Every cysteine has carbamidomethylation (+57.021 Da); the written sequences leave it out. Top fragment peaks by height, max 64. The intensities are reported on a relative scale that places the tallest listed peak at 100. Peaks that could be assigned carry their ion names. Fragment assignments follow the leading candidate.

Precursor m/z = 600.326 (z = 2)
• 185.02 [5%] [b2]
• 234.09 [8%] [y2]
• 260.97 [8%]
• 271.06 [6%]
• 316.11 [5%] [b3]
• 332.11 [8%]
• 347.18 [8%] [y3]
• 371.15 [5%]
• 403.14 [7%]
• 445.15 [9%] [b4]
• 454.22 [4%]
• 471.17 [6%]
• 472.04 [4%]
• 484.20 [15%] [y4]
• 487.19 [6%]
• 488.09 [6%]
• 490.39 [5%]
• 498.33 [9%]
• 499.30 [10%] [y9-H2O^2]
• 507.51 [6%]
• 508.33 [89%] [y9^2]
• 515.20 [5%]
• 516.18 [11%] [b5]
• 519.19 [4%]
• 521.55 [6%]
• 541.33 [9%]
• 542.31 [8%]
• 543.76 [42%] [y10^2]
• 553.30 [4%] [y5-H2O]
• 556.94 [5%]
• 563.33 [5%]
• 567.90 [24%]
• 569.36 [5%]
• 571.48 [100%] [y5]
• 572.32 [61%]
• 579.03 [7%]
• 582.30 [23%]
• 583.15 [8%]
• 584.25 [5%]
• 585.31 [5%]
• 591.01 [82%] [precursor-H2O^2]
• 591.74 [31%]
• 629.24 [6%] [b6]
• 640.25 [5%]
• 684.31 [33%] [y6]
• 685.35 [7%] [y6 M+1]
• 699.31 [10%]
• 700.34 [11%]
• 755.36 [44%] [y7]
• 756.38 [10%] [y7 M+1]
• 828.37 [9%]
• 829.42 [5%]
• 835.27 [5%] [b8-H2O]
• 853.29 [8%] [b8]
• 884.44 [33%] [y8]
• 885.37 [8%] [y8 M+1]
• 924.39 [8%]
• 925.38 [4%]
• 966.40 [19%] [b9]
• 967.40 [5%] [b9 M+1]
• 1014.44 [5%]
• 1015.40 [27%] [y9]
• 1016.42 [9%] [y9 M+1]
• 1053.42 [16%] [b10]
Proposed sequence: LAMEALSHLSK - 0.99
Modified residues: none
Chemical formula: C52H90N14O16S
Matched intensity: 64%
Precursor neutral mass: 1198.637 Da

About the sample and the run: The fragmentation method was CID, and the measurements were made on Orbitrap Fusion ETD. Fragment masses are of low resolution, good to about 0.5 m/z. Origin: chemical peptide synthesis.